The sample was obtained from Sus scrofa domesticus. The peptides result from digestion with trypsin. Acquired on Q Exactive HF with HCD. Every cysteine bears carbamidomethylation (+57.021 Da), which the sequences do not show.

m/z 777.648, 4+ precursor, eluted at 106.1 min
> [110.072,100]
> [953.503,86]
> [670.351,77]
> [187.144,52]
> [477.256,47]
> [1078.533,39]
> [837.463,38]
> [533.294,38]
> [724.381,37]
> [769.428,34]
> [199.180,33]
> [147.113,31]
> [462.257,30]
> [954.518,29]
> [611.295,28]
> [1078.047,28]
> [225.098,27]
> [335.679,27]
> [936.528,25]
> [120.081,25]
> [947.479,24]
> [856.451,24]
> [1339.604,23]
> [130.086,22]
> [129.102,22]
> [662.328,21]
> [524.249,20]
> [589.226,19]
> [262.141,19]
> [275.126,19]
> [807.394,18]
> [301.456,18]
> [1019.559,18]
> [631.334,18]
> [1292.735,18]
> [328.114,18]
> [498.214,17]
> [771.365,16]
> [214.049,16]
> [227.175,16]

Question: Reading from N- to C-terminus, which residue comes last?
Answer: Lysine, i.e. K.

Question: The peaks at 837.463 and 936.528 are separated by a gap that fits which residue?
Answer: A residue mass of 99.068, that of valine (V), matches the observed gap of 99.065.

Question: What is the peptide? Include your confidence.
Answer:
1. LLSHCLLVTLAAHHPDDFNPSVHASLDK [99%]

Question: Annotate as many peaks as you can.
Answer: immonium H at 110.072 | immonium F at 120.081 | y1-H2O at 129.102 | y1-NH3 at 130.086 | y1 at 147.113 | a2 at 199.180 | int(SH) at 225.098 | b2 at 227.175 | y2 at 262.141 | int(HH) at 275.126 | int(PDD) at 328.114 | y6^2 at 335.679 | y4 at 462.257 | y9^2 at 477.256 | int(LSHC) at 498.214 | y5 at 533.294 | int(PDDFN) at 589.226 | b5 at 611.295 | y6 at 670.351 | b6 at 724.381 | y14^2 at 771.365 | b7 at 837.463 | y8 at 856.451 | b8 at 936.528 | b17^2 at 947.479 | y9 at 953.503 | b9-H2O at 1019.559 | b19^2 at 1078.047 | b12 at 1292.735

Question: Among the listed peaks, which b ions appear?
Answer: b2, b5, b6, b7, b8, b12, b17 and b19.

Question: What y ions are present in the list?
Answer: y1, y2, y4, y5, y6, y8, y9 and y14.

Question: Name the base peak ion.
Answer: It is immonium H at m/z 110.072: the immonium ion of histidine.

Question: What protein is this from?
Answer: Hemoglobin subunit alpha (HBA, P01965), residues 100 to 127; number of other genes with the same peptide: 4.